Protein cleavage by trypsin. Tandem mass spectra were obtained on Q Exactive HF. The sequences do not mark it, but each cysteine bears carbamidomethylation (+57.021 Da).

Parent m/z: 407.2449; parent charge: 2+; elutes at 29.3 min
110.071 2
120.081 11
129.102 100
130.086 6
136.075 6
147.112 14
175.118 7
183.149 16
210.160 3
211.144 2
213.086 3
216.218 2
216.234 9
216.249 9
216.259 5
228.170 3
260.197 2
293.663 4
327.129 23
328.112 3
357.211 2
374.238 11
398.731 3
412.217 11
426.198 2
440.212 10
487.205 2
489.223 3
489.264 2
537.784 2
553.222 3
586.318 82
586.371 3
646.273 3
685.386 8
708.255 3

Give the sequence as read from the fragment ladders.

The 2+ precursor ion, m/z 407.2449, has neutral mass 812.475 Da.

y-ion ladder, read starting at the C-terminus, from H2O plus a proton (19.018):
y1 147.112: +128.094 = K
y2 260.197: +113.085 = L/I
y3 374.238: +114.041 = N
y4 489.264: +115.026 = D
y5 586.318: +97.054 = P
y6 685.386: +99.068 = V
Subtract the last y ion from the whole peptide (MH+): 128.10 = K

Calculated mass 812.476 Da; matched peptide KVPDNLK. The ladders do not distinguish L from I.

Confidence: 0.99
Assignments:
129.102 y1-H2O
586.318 y5
327.129 internal PDN
147.112 y1
374.238 y3
440.212 internal PDNL
685.386 y6
130.086 y1-NH3
293.663 y5++
228.170 b2
398.731 p-NH3++
210.160 b2-H2O
489.264 y4
211.144 b2-NH3
426.198 internal VPDN
357.211 y3-NH3
260.197 y2